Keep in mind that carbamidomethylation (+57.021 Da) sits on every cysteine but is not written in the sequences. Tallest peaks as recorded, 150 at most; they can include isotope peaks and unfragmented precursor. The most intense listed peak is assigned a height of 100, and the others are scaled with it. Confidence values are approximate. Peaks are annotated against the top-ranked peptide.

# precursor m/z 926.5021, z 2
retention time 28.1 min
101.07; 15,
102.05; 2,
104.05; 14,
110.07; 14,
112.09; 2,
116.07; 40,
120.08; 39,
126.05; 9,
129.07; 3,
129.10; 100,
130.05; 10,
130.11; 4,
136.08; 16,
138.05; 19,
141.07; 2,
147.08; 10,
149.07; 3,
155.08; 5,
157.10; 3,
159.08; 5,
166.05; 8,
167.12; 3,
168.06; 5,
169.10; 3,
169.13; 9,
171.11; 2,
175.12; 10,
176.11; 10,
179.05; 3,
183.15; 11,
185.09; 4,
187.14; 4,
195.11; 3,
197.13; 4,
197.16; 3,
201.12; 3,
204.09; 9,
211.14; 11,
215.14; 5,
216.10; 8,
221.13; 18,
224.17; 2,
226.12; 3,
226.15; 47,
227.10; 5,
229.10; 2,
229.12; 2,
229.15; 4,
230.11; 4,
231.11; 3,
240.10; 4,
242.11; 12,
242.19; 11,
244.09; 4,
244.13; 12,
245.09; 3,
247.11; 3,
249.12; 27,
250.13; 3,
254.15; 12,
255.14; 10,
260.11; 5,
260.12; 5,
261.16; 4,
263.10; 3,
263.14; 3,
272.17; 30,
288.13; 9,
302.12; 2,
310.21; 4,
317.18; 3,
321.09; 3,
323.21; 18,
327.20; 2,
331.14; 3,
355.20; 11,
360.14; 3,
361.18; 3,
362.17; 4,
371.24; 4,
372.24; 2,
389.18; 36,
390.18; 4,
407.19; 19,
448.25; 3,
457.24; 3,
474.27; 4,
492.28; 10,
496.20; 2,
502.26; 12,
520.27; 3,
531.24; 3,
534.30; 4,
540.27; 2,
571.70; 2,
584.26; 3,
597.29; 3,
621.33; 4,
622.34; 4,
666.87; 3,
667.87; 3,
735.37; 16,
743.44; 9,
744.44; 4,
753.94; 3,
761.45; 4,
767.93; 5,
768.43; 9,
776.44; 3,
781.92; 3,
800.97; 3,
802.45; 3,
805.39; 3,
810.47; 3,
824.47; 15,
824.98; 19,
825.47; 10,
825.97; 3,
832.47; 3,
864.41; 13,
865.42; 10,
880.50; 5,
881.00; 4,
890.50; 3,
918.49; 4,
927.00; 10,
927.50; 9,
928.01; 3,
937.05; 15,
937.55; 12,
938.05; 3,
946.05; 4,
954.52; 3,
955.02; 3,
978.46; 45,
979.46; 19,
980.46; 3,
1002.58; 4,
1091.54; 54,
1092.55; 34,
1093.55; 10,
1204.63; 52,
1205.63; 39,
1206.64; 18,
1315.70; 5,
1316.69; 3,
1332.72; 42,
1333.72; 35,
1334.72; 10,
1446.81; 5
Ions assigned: 175.12 is y1+ +R, 272.17 is y2+ +P, 371.24 is y3+ +V, 534.30 is y4+ +Y, 621.33 is y5+ +S, 735.37 is y6+ +N, 864.41 is y7+ +E, 978.46 is y8+ +N, 1091.54 is y9+ +L, 1204.63 is y10+ +L, 1332.72 is y11+ +K, 666.87 is y11++, 802.45 is y14++ +GTI, 249.12 is b2+ +FT, 407.19 is b4+ +GT, 520.27 is b5+ +I, 761.45 is b7+ +KL, 255.14 is y2-NH3+, 1315.70 is y11-NH3+, 231.11 is b2-H2O+, 288.13 is b3-H2O+, 389.18 is b4-H2O+, 502.26 is b5-H2O+, 743.44 is b7-H2O+, 221.13 is a2+, 492.28 is a5+, 141.07 is TG-H2O internal, 159.08 is TG internal, 169.13 is VP-CO internal, 187.14 is TI-CO internal, 197.13 is VP internal, 215.14 is TI internal, 216.10 is NE-CO internal, 242.11 is TGT-H2O internal, 242.19 is IK internal, 244.09 is NE internal, 260.12 is TGT internal, 263.14 is YV internal, 102.05 is E immonium, 112.09 is R-NH3 immonium, 120.08 is F immonium, 136.08 is Y immonium, 250.13 is b2+ iso1, 390.18 is b4-H2O+ iso1, 865.42 is y7+ iso1, 979.46 is y8+ iso1, 980.46 is y8+ iso2, 1092.55 is y9+ iso1, 1093.55 is y9+ iso2, 1205.63 is y10+ iso1, 1206.64 is y10+ iso2, 1333.72 is y11+ iso1, 1334.72 is y11+ iso2
Proposed peptide: FTGTIKLLNENSYVPR [almost certain, 99%]
Mass error: +0.3 ppm
Share of listed intensity explained: 52%
Backbone bonds with an ion: 13 of 15
Species: Homo sapiens
Neutral mass: 1850.990 Da
Order not shown by the fragments: F1-T2, G3-T4

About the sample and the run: Derived from Homo sapiens. Sample details: strain: EBV-transformed B-lymphoblastoid cell line; material: cells; medium: RPMI with 10% fetal calf serum; extract: HLA-DQ bound peptides, anti-DQ affinity purification and acid elution; method: nano-LC C18, Q Exactive data-dependent acquisition, positive mode. For these spectra the fragmentation method was HCD.